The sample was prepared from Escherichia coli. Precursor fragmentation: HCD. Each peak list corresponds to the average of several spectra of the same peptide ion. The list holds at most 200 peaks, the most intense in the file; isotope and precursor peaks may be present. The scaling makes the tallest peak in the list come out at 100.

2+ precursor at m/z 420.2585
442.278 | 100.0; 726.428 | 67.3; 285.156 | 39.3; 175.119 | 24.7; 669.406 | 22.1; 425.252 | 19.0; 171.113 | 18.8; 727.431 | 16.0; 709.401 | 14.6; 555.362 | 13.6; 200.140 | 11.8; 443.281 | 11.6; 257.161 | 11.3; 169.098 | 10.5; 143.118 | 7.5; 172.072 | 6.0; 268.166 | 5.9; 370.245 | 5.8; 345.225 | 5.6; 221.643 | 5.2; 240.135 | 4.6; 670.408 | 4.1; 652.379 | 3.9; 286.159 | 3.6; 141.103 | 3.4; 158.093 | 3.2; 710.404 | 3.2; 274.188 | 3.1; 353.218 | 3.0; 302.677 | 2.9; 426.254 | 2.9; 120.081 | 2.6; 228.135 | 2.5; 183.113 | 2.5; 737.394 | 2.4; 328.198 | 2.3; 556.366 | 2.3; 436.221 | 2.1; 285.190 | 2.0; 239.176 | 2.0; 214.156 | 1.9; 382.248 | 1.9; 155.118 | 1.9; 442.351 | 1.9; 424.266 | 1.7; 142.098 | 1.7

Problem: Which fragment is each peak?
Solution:
internal-PA-CO 141.103
a2 143.118
y1-NH3 158.093
internal-PA 169.098
b2 171.113
internal-GN 172.072
y1 175.119
internal-NL-CO 200.140
y4++ 221.643
internal-NL 228.135
a3 257.161
internal-PAV 268.166
y2 274.188
b3 285.156
b3 M+1 286.159
y3-NH3 328.198
y3 345.225
y4-H2O 424.266
y4-NH3 425.252
y4-NH3 M+1 426.254
y4 442.278
y4 M+1 443.281
y5 555.362
y5 M+1 556.366
y6-NH3 652.379
y6 669.406
y6 M+1 670.408
y7-NH3 709.401
y7-NH3 M+1 710.404
y7 726.428
y7 M+1 727.431

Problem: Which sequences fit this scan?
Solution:
1. IGNLPAVR, probability 99%

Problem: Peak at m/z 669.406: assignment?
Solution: m/z 669.406 is labelled y6, which refers to the last 6 residues (NLPAVR), charge 1+.

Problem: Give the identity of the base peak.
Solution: m/z 442.278 is labelled y4, which refers to the last 4 residues (PAVR), charge 1+.